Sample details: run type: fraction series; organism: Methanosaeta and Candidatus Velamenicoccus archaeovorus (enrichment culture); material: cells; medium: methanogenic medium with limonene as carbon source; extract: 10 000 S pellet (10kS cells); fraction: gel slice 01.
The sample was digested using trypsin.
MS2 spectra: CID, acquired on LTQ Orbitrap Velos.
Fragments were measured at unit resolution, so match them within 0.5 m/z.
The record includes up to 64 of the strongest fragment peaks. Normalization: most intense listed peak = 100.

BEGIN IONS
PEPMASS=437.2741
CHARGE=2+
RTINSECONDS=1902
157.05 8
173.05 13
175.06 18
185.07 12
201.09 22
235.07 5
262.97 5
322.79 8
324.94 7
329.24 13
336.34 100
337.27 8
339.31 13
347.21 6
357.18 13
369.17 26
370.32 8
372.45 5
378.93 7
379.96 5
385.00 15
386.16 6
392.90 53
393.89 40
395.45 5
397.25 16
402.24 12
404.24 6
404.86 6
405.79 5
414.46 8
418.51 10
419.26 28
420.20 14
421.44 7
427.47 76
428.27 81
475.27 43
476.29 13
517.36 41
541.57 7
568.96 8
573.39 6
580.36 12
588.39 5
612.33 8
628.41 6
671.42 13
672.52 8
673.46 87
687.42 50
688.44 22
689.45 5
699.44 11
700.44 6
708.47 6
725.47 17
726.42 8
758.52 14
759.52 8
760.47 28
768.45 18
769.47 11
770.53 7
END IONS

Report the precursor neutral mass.
That works out to 872.534 Da: (m/z − 1.00728) × 2.

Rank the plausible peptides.
LSGVGIISK
Estimated confidence: 95%

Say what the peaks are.
y7 at 673.46, precursor-H2O(2+) at 428.27, y5 at 517.36, y8 at 760.47, b2 at 201.09, y3-H2O or a4 at 329.24, b4-H2O at 339.31, b4 at 357.18, a2 at 173.05, a8 at 699.44, y3 at 347.21

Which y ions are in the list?
y3, y5, y7 and y8.

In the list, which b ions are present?
b2 and b4.

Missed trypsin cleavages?
Zero missed sites.

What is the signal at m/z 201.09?
The ion at m/z 201.09 is b2, corresponding to the first 2 residues (LS), charge 1+.